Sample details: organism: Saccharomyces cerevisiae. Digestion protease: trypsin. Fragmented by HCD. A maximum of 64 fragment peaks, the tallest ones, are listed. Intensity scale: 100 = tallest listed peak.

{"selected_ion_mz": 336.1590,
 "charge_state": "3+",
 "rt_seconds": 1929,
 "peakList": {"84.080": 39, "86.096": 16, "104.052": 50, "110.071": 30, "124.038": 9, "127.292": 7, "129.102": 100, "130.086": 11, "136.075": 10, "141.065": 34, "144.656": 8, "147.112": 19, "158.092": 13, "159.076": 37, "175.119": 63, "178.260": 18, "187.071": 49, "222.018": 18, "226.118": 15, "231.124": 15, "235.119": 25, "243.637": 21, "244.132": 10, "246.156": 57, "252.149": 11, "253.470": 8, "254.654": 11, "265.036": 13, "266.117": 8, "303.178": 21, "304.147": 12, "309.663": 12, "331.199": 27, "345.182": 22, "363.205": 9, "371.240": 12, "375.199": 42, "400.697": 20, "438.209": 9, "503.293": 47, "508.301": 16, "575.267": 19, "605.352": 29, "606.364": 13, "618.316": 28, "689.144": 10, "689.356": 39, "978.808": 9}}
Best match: MGEADKEAR (very strong)
Modifications: none
Elemental formula: C39H67N13O16S
Calculated monoisotopic mass: 1005.4549 Da
Bonds covered: 7 of 8
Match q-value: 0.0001
Precursor neutral mass: 1005.455 Da
Peak annotations: {"K-NH3 immonium": 84.080, "M immonium": 104.052, "y1-NH3": 158.092, "y1": 175.119, "y4-NH3^2+": 243.637, "y2": 246.156, "y4^2+": 252.149, "y5^2+": 309.663, "y6^2+": 345.182, "y3": 375.199, "y7-H2O^2+": 400.697, "y8^2+": 438.209, "y4": 503.293, "y5": 618.316, "y6": 689.356}